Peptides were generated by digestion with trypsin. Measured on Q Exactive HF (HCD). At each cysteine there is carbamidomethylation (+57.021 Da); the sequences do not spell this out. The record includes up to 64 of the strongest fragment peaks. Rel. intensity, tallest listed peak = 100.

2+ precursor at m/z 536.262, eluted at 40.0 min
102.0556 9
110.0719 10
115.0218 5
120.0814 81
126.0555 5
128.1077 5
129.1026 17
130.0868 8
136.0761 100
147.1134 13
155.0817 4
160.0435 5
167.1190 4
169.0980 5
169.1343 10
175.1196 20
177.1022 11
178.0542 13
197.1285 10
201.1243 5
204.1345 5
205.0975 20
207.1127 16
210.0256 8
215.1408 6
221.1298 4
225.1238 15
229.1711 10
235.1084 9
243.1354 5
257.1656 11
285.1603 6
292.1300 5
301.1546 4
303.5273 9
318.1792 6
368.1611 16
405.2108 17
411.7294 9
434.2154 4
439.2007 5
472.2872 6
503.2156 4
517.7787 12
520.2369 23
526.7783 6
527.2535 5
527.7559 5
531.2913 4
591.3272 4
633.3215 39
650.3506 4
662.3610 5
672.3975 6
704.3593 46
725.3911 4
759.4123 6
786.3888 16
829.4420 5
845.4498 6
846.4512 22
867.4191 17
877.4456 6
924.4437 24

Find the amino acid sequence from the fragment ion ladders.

The precursor sits at m/z 536.262 with charge 2+, so the neutral mass is 1070.509 Da.

Series: y; read from: C-terminus; start: water plus a proton (19.018):
y1 147.1134: +128.0956 = K
y2 204.1345: +57.0211 = G
y3 318.1792: +114.0447 = N
y4 405.2108: +87.0316 = S
y5 520.2369: +115.0261 = D
y6 633.3215: +113.0846 = L/I
y7 704.3593: +71.0378 = A
y8 867.4191: +163.0598 = Y
y9 924.4437: +57.0246 = G
The last y ion falls 147.07 short of MH+, which corresponds to F

b ladder from the N-terminus, baseline proton = 1.007:
b2 205.0975: +204.0902 = a gap consistent with F + G
b3 368.1611: +163.0636 = Y
b4 439.2007: +71.0396 = A

FGYALDSNGK, calculated mass 1070.503 Da, is the peptide that was matched. Telling L from I takes more than these masses.

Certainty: 99%
Ion assignments:
- 120.0814: immonium F
- 129.1026: y1-H2O
- 130.0868: y1-NH3
- 136.0761: immonium Y
- 147.1134: y1
- 177.1022: a2
- 204.1345: y2
- 205.0975: b2
- 207.1127: int(YA-CO)
- 235.1084: int(YA)
- 292.1300: int(GYA)
- 301.1546: y3-NH3
- 318.1792: y3
- 368.1611: b3
- 405.2108: y4
- 434.2154: y8²⁺
- 439.2007: b4
- 503.2156: y5-NH3
- 520.2369: y5
- 527.2535: precursor-H2O²⁺
- 527.7559: precursor-H2O²⁺ isotope
- 633.3215: y6
- 704.3593: y7
- 867.4191: y8
- 924.4437: y9